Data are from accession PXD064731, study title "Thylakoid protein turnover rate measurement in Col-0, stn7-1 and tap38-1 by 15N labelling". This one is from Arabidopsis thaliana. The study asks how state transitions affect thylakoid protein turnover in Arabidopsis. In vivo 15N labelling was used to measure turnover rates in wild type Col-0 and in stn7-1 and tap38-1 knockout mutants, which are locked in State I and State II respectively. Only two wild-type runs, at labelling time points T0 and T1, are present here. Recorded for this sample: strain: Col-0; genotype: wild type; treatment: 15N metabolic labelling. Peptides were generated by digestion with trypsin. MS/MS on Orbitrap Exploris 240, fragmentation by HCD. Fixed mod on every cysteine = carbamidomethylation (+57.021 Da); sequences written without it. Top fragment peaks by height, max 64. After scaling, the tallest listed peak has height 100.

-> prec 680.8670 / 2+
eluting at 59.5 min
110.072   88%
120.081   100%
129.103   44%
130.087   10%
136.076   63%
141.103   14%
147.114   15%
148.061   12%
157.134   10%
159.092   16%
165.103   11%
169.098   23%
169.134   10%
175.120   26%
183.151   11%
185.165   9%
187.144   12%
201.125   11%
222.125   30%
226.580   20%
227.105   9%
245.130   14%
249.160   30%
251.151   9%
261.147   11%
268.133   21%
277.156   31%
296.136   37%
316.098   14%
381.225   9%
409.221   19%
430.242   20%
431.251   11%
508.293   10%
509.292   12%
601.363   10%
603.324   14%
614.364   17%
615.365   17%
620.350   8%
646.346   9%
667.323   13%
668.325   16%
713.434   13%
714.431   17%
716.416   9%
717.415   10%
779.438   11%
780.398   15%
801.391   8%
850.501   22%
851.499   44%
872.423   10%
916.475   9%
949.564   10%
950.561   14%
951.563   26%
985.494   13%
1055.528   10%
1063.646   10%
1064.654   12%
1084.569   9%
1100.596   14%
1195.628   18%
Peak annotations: 120.081 [immonium F]; 129.103 [y(1)-H2O]; 130.087 [y(1)-NH3]; 136.076 [immonium Y]; 147.114 [y(1)]; 249.160 [a(2)]; 277.156 [b(2)]; 801.391 [y(6)]; 872.423 [y(7)]; 985.494 [y(8)]; 1084.569 [y(9)]
Top candidate: YLVLAYFENTK
Reliability: 99%
Precursor mass error: +8.8 ppm; Matched intensity: 28%; Bonds covered: 5 of 10; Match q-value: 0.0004; Neutral mass: 1359.719 Da; Order not fixed by the main ion series: Y1-L2, Y6-T10